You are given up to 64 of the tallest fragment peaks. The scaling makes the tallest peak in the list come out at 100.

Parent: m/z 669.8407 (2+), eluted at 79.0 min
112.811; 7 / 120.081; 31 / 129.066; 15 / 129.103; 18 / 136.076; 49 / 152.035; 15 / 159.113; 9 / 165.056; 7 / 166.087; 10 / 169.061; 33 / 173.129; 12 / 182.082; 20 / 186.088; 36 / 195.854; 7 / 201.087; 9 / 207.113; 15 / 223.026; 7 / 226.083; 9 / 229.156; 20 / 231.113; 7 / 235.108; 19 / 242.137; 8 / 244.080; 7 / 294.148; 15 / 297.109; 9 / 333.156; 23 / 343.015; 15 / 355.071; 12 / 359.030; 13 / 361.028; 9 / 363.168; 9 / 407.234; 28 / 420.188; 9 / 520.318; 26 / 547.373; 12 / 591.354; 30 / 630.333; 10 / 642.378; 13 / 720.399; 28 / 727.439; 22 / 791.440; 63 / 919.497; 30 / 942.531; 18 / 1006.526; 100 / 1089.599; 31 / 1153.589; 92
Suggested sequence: GQFSQAEALLM[+15.9949]K
Est. probability: 99%
Modified residues: oxidation on M11
Molecular formula: C58H95N15O19S
Calculated mass: 1337.6649 Da
Error: +1.4 ppm
Order not fixed by the main ion series: G1-Q2, M11-K12
Labelled peaks: imm F 120.081, y1-H2O 129.103, b2-NH3 169.061, b2 186.088, int. AE 201.087, int. FS-CO 207.113, int. FS 235.108, y2 294.148, b3 333.156, int. QFS 363.168, y3 407.234, b4 420.188, y4 520.318, y5 591.354, y6 720.399, y7-CH4SO 727.439, y7 791.440, y8 919.497, y9-CH4SO 942.531, y9 1006.526, y10-CH4SO 1089.599, y10 1153.589

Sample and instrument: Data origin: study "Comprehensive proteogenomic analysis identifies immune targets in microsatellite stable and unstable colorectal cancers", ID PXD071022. Sample: Homo sapiens. Sample details: material: primary tumor tissue (colon); clinical group: colorectal adenocarcinoma; extract: HLA class I peptides (W6/32 immunoprecipitation). These are peptides measured without any protease digest. The peptides were measured on Orbitrap Ascend.